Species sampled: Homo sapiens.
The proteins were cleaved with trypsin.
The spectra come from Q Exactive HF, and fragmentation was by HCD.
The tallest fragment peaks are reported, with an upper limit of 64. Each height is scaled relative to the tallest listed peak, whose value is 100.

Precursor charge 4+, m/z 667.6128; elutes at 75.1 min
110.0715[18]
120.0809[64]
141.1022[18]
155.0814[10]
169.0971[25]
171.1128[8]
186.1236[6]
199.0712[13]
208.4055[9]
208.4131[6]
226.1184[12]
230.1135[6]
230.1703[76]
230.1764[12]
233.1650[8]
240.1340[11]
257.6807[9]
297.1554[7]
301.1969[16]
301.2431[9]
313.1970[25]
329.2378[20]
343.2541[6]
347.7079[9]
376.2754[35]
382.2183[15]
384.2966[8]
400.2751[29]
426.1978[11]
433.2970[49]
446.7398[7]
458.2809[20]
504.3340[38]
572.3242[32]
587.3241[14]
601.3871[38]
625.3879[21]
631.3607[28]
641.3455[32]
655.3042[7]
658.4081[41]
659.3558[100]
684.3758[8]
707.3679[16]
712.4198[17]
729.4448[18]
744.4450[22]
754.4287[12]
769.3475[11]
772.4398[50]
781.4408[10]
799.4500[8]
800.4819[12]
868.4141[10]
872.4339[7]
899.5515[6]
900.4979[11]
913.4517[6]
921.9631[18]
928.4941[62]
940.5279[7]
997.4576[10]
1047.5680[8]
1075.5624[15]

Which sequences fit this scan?
- [TMT6plex]-VENSIPAAGETQNVEVAAGPAGK[TMT6plex] (0.99)

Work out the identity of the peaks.
PA-CO internal: 141.1022
GP internal: 155.0814
PA internal: 169.0971
VA internal: 171.1128
AGP internal: 226.1184
TQ internal: 230.1135
whole tag: 230.1703
PAA internal: 240.1340
PAAG internal: 297.1554
y4^2+: 301.1969
a1: 301.2431
b1: 329.2378
y1: 376.2754
PAAGE internal: 426.1978
y2: 433.2970
b2: 458.2809
y3: 504.3340
b3: 572.3242
y4: 601.3871
a4: 631.3607
b4-H2O: 641.3455
y5: 658.4081
b4: 659.3558
y6-NH3: 712.4198
y6: 729.4448
a5: 744.4450
b5-H2O: 754.4287
b5: 772.4398
y7: 800.4819
y8: 899.5515
b7: 940.5279

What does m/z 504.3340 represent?
Ion: y3. m/z: 504.3340. Corresponds to the last 3 residues (AGK), charge 1+.

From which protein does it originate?
Spliceosome associated factor 3, U4/U6 recycling protein (SART3, Q15020), residues 647 to 669.

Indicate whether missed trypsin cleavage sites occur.
No, none.

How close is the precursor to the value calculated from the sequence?
The calculated value is m/z 667.6143, and the resulting error is -2.3 ppm.